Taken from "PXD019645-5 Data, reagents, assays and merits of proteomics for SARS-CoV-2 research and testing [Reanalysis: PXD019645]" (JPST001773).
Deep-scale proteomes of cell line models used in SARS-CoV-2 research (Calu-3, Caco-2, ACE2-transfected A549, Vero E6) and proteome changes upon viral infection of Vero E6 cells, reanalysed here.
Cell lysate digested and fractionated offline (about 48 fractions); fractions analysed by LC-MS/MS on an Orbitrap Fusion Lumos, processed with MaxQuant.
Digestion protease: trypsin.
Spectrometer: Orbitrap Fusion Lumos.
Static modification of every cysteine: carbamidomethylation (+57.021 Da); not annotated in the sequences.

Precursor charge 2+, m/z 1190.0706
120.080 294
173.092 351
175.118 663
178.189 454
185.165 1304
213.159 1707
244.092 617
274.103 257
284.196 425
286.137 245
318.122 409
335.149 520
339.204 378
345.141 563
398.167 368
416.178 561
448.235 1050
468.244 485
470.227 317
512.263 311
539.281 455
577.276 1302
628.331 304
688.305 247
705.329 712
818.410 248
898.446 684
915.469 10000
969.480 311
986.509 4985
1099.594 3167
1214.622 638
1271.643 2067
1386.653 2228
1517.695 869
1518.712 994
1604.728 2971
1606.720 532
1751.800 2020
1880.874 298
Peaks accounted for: y7 (915.469), y8 (986.509), y9 (1099.594), y14 (1604.728), y12 (1386.653), y11 (1271.643), y15 (1751.800), b2 (213.159), a2 (185.165), y4 (577.276), y3 (448.235), y13 (1517.695), y5 (705.329), y7-NH3 (898.446), y1 (175.118), y10 (1214.622), int. DGA (244.092), int. ATDG (345.141), y2 (335.149), int. PLQE (468.244), b6-H2O (539.281), b3 (284.196), y2-NH3 (318.122), int. PLQ (339.204), int. AT (173.092), y8-NH3 (969.480), b7 (628.331), immonium F (120.080), int. TDG (274.103), y6 (818.410), y5-NH3 (688.305), int. GDI (286.137)
Interpretation: LVATDGAFSMDGDIAPLQEICR - 0.99
Modifications: only the fixed ones
Molecular formula: C101H163N27O35S2
Theoretical neutral mass: 2378.1246 Da
Explained intensity: 92%
Cleavages seen: 17 of 21
Precursor neutral mass: 2378.127 Da